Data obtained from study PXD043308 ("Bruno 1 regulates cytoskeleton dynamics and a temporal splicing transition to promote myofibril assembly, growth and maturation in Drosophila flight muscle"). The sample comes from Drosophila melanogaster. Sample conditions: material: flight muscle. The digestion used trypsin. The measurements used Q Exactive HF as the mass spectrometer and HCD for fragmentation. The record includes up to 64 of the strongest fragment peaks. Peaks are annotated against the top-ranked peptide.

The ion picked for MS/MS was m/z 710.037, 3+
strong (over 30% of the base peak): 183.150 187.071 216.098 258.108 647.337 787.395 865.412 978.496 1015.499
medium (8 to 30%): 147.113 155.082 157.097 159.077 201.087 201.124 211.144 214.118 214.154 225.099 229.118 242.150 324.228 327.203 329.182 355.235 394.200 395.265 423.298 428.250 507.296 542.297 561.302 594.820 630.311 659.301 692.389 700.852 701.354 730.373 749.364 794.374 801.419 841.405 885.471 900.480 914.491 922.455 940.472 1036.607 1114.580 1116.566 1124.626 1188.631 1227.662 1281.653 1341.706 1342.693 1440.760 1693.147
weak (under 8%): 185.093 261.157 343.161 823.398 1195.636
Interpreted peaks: 147.113 = y1; 261.157 = y2; 647.337 = y6; 794.374 = y7; 865.412 = y8; 978.496 = y9; 1188.631 = y11; 594.820 = y11++; 900.480 = y18++; 841.405 = b10; 940.472 = b11; 630.311 = y6-NH3; 730.373 = y7-CH4SO; 914.491 = y9-CH4SO; 1124.626 = y11-CH4SO; 1440.760 = y14-NH3; 823.398 = b10-H2O; 922.455 = b11-H2O; 258.108 = internal AEG; 324.228 = internal PII; 327.203 = internal GLGV; 343.161 = internal GLDG; 395.265 = internal PIIA; 423.298 = internal VPII; 542.297 = internal PIIAM(+15.99)
Call: GAAEGLDGLGVPIIAM(+15.99)PSTTNK (confidence 90%)
PTMs: oxidation on M16
Molecular formula: C91H154N24O32S
Intensity explained: 42%
Backbone bonds with an ion: 9 of 21
From protein: GM14349p (anon-WO0153538.36, Q9VAC1)
Location: 383-404
Organism: Drosophila melanogaster
Observed mass: 2127.089 Da
Stretches of unproven order: G1-E4, G5-G10, P12-I13, P17-T20